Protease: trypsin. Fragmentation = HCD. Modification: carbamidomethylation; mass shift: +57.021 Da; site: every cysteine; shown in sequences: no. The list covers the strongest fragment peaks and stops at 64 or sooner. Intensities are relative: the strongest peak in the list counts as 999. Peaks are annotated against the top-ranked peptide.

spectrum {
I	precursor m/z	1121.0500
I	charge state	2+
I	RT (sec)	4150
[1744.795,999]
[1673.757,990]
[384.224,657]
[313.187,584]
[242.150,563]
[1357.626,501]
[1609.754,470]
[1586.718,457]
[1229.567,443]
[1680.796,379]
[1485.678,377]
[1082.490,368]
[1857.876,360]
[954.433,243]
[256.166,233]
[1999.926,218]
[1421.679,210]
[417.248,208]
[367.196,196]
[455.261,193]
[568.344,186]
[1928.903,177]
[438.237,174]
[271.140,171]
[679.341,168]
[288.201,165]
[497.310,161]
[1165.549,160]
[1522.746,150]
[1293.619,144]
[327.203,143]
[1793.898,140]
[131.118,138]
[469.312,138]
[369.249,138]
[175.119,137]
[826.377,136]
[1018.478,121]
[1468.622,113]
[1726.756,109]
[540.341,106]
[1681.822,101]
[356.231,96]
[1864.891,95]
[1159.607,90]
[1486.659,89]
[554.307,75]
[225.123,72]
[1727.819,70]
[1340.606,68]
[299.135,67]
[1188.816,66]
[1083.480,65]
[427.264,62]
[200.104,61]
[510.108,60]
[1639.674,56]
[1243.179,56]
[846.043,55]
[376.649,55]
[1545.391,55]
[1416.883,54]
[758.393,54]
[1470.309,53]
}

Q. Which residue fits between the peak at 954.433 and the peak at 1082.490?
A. The distance between the peaks is 128.057, which fits the residue mass of glutamine (Q), 128.059.

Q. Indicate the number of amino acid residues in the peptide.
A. A total of 19 residues.

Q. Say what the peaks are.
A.
175.119 → y1
288.201 → y2
417.248 → y3
679.341 → y5
826.377 → y6
954.433 → y7
1082.490 → y8
1229.567 → y9
1357.626 → y10
1485.678 → y11
1586.718 → y12
1673.757 → y13
1744.795 → y14
1857.876 → y15
1928.903 → y16
242.150 → b2
313.187 → b3
384.224 → b4
497.310 → b5
568.344 → b6
1159.607 → b11
1293.619 → y10-CH4SO
1340.606 → y10-NH3
1421.679 → y11-CH4SO
1609.754 → y13-CH4SO
1680.796 → y14-CH4SO
225.123 → b2-NH3
367.196 → b4-NH3
356.231 → a4
469.312 → a5
200.104 → QA internal
256.166 → AAL internal
271.140 → QAA internal
327.203 → AALA internal

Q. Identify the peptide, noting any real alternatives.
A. LQAALASTQQFQQM(+15.99)FDELR (99%)

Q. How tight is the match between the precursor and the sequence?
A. The theoretical m/z is 1121.0521, which gives an error of -1.8 ppm.

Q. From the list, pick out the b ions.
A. b2, b3, b4, b5, b6 and b11.

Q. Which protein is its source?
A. Microtubule-actin cross-linking factor 1, isoforms 1/2/3/4/5 (MACF1, Q9UPN3), residues 4793 to 4811.

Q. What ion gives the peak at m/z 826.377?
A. The peak at m/z 826.377 comes from y6, that is, the last 6 residues (MFDELR), charge 1+.